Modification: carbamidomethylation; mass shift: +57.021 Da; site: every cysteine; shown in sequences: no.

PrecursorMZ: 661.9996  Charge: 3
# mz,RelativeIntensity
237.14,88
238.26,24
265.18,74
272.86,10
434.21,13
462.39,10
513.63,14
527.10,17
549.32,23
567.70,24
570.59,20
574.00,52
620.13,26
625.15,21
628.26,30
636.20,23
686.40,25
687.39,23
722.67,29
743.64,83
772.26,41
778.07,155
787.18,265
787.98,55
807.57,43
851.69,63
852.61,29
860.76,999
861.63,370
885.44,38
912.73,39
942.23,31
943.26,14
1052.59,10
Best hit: TYFSCSGEGILTGLHTIK
How sure: 90%
Molecular formula: C88H138N22O28S
Theoretical neutral mass: 1982.9772 Da
Intensity explained: 62%
Bonds covered: 6 of 17
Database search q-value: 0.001
Protein: Cation channel sperm-associated auxiliary subunit beta (Catsperb, A2RTF1)
Protein positions: 31-48
Neutral mass: 1982.977 Da
Peak assignments:
1052.59 y10
620.13 y12++
743.64 y14++
787.18 y15++
860.76 y16++
942.23 y17++
265.18 b2
778.07 y15-H2O++
237.14 a2

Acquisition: The sample comes from Mus musculus. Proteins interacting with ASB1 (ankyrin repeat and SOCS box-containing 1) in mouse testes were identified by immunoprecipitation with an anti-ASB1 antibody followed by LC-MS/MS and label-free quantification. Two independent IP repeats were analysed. The sample: material: testis; treatment: anti-ASB1 immunoprecipitation; extract: immunoprecipitate, in-gel tryptic digest. The peptides come from proteins digested with trypsin. Tandem mass spectra were obtained on LTQ Orbitrap Velos. Fragment masses are of low resolution, good to about 0.5 m/z.